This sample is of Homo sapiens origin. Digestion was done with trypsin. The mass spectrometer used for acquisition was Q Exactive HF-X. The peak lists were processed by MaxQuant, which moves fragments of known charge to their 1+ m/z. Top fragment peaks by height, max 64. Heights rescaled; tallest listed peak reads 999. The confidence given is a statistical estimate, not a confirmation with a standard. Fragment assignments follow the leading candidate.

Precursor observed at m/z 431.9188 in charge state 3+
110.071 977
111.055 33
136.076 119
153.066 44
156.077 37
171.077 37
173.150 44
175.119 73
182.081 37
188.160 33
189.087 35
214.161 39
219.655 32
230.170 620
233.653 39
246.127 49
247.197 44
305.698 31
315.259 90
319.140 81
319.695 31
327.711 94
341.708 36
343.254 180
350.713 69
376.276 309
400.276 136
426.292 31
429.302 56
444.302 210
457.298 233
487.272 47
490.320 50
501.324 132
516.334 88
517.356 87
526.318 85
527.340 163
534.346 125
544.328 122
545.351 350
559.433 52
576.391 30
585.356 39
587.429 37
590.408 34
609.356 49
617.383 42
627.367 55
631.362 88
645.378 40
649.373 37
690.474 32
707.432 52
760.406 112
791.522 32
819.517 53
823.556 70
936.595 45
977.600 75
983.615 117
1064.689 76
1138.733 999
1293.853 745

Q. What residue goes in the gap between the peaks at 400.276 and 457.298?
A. The observed gap, 57.022, agrees with the residue mass of glycine (G), 57.021.

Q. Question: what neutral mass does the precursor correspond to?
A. It comes to 1292.735 Da, via (m/z − 1.00728) × 3.

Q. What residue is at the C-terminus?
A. It is lysine (K).

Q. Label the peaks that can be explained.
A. 376.276 -> y1, 534.346 -> y3, 649.373 -> y4, 343.254 -> b1, 400.276 -> b2, 457.298 -> b3, 544.328 -> b4, 645.378 -> b5, 760.406 -> b6, 516.334 -> y3-H2O, 631.362 -> y4-H2O, 526.318 -> b4-H2O, 627.367 -> b5-H2O, 315.259 -> a1, 429.302 -> a3, 617.383 -> a5, 230.170 -> intact tag

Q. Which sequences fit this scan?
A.
1) (tmt)-IGGSTDTGK(tmt)	99%